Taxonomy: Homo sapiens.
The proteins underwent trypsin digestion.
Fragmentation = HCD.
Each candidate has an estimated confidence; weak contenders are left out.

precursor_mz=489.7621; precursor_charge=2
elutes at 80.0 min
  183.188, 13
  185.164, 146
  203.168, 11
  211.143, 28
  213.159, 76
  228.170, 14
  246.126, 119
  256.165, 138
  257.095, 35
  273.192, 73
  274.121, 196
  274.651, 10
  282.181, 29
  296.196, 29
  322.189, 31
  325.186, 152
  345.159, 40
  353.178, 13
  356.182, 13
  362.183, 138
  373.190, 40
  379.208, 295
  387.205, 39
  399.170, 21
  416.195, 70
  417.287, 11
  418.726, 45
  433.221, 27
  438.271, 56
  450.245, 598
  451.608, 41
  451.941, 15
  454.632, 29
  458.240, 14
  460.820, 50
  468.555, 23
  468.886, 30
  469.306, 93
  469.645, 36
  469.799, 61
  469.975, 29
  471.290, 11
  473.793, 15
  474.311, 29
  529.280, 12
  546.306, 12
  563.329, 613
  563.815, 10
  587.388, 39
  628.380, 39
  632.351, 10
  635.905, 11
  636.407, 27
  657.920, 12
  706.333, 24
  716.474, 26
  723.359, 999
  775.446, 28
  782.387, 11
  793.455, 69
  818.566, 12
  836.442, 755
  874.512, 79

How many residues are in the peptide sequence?
8 residues in total.

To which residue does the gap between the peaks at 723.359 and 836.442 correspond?
gap=113.083; residue=leucine or isoleucine (L/I); residue mass=113.084

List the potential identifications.
(+43.01)-VLC(+57.02)LAGFR
Match probability: 99%
Other possibilities: -

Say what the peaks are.
mz,ion
322.189,y(2)
379.208,y(3)
450.245,y(4)
563.329,y(5)
723.359,y(6)
362.183,y(6)++
836.442,y(7)
418.726,y(7)++
256.165,b(2)
416.195,b(3)
529.280,b(4)
433.221,y(4)-NH3
546.306,y(5)-NH3
706.333,y(6)-NH3
228.170,a(2)
246.126,internal LC(+57.02)-CO
274.121,internal LC(+57.02)
345.159,internal C(+57.02)LA
387.205,internal LC(+57.02)L
458.240,internal LC(+57.02)LA

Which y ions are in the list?
y2, y3, y4, y5, y6 and y7.

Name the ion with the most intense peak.
m/z 723.359 is due to y(6), that is, the last 6 residues (CLAGFR), charge 1+.